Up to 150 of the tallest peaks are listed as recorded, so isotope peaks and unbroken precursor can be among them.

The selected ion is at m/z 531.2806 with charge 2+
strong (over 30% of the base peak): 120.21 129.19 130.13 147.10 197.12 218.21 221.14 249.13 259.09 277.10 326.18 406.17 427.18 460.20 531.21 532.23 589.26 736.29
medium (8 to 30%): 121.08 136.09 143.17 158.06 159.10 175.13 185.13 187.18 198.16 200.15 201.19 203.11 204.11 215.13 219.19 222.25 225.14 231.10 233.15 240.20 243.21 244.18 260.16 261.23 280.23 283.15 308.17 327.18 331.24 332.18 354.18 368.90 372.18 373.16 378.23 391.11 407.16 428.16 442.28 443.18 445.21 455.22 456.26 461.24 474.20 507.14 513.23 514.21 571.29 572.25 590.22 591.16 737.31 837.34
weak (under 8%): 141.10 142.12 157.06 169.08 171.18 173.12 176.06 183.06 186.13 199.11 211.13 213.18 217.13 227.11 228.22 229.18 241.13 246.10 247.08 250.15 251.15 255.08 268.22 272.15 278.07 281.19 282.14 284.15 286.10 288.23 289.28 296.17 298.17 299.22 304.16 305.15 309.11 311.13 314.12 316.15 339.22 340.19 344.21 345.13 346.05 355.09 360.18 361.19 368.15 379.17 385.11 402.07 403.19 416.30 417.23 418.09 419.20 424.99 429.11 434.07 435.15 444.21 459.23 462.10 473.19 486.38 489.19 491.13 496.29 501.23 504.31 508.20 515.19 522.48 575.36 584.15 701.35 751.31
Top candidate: [Ammonia-loss]-QLTFEEIAK
Certainty: 99%
Elemental formula: C49H76N10O16
Theoretical neutral mass: 1060.5441 Da
Error: +2.4 ppm
Bond coverage: 7 of 8
Neutral mass: 1060.547 Da
Order not fixed by the main ion series: Q1-L2
Peak assignments: 147.10: y1, 218.21: y2, 331.24: y3, 460.20: y4, 589.26: y5, 736.29: y6, 837.34: y7, 225.14: b2, 326.18: b3, 473.19: b4, 129.19: y1-H2O, 200.15: y2-H2O, 442.28: y4-H2O, 571.29: y5-H2O, 308.17: b3-H2O, 455.22: b4-H2O, 197.12: a2, 298.17: a3, 120.21: immonium F, 443.18: y4-H2O M+1, 461.24: y4 M+1, 590.22: y5 M+1, 737.31: y6 M+1

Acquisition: The specimen is from Mus musculus. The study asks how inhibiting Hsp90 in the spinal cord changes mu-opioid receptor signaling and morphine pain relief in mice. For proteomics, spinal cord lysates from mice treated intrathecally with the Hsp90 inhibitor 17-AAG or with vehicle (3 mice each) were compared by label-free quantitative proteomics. Experimental condition: material: spinal cord lysate; extract: SDS-PAGE gel slice, in-gel trypsin digest. Measured on Orbitrap Fusion Lumos. The fragment scans are low resolution (about ±0.5 m/z).